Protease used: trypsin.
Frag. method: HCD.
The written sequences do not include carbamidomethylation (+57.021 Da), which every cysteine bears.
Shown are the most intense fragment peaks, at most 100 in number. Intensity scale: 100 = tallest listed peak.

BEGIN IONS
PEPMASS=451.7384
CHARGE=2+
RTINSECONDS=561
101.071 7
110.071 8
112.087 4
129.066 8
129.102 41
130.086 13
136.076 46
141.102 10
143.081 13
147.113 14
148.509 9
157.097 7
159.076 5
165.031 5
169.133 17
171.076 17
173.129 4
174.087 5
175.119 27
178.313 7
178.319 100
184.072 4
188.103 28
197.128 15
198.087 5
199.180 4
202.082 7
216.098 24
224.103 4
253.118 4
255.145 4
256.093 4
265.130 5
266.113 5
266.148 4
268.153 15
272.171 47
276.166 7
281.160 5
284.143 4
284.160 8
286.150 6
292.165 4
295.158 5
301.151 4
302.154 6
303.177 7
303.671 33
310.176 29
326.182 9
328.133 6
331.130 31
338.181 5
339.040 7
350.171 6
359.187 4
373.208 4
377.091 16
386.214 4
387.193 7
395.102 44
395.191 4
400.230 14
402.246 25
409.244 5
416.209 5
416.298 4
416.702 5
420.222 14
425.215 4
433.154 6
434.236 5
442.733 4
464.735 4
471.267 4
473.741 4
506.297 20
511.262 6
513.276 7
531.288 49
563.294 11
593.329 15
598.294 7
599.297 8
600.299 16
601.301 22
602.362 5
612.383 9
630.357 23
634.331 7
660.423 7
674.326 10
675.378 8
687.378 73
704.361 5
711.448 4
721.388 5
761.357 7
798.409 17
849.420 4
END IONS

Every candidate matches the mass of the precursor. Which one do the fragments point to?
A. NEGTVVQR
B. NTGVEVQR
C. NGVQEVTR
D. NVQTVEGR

B (NTGVEVQR).

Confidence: 0.99
Assignments:
101.07 imm. Q
112.09 imm. R-NH3
175.12 y1
188.10 a2
198.09 b2-H2O
216.10 b2
256.09 b3-NH3
266.15 y4(2+)
286.15 y2-NH3
303.18 y2
402.25 y3
442.73 precursor-H2O(2+)
513.28 y4-H2O
531.29 y4
600.30 b6
630.36 y5
687.38 y6